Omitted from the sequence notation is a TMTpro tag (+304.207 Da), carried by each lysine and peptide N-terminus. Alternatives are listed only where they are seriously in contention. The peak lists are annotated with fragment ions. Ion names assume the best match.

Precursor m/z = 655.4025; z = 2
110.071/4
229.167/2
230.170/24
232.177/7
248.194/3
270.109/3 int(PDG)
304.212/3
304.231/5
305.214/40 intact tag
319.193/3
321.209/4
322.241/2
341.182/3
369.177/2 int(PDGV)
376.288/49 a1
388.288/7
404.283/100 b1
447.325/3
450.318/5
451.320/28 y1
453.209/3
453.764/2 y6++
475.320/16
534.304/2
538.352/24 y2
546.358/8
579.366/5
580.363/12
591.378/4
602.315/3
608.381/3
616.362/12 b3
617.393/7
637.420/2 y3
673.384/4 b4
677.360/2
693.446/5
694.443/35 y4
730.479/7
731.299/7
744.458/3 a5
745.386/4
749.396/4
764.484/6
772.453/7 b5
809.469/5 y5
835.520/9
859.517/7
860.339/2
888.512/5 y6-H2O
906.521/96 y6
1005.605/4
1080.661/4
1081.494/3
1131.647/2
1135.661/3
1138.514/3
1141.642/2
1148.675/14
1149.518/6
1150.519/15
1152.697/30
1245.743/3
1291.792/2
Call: VPDGVSK
Estimated probability: 0.99
Modified residues: only the fixed ones
Elemental formula: C46[13C]14H102N10[15N]4O17
Precursor error: +0.5 ppm
Bonds covered: 6 of 6
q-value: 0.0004
Source protein: Apolipoprotein B-100 (Apob, E9Q414)
Measured neutral mass: 1308.790 Da
Order not shown by the fragments: none

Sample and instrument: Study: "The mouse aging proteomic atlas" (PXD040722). The sample is from Mus musculus. Conditions of this sample: strain: C57BL/6J; genotype: wild type; mixed in run: ages 6, 15, 24 and 30 months. Protease: trypsin. The experiment used Orbitrap Fusion Lumos as its mass spectrometer.